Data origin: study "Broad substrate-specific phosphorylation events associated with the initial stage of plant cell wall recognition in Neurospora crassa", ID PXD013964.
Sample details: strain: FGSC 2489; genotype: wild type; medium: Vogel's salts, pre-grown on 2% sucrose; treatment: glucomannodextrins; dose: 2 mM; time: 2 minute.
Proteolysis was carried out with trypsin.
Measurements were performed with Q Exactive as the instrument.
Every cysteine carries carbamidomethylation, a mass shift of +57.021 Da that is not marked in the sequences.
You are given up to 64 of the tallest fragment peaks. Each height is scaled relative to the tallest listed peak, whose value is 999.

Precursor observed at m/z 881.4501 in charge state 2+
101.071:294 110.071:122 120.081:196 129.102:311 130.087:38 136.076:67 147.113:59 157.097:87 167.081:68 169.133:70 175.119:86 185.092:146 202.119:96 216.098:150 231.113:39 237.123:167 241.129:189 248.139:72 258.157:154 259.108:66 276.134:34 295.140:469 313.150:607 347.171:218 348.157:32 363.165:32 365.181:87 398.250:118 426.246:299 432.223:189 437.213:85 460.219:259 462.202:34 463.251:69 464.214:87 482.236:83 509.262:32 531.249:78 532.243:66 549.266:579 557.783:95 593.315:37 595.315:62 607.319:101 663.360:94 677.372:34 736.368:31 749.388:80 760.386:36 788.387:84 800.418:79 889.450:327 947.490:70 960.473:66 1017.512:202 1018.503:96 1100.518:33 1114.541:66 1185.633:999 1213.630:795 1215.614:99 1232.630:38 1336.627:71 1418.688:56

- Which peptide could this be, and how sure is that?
  TRPAPPGPDAGPVPSQFA
Reliability: secure, 99%

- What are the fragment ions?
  {"immonium Q": 101.071, "immonium F": 120.081, "y(2)": 237.123, "b(2)-NH3": 241.129, "b(2)": 258.157, "int(PSQ-H2O)": 295.140, "int(PSQ)": 313.150, "y(3)-H2O": 347.171, "y(3)-NH3": 348.157, "int(SQF)": 363.165, "y(3)": 365.181, "a(4)": 398.250, "b(4)": 426.246, "int(PSQF)": 460.219, "int(PPGPD)": 464.214, "b(11)(2+)": 509.262, "y(5)-H2O": 531.249, "y(5)-NH3": 532.243, "y(5)": 549.266, "b(12)(2+)": 557.783, "b(13)(2+)": 607.319, "b(7)": 677.372, "b(9)": 889.450, "b(11)": 1017.512, "a(13)": 1185.633, "b(13)": 1213.630}

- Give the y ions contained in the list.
  y2, y3 and y5.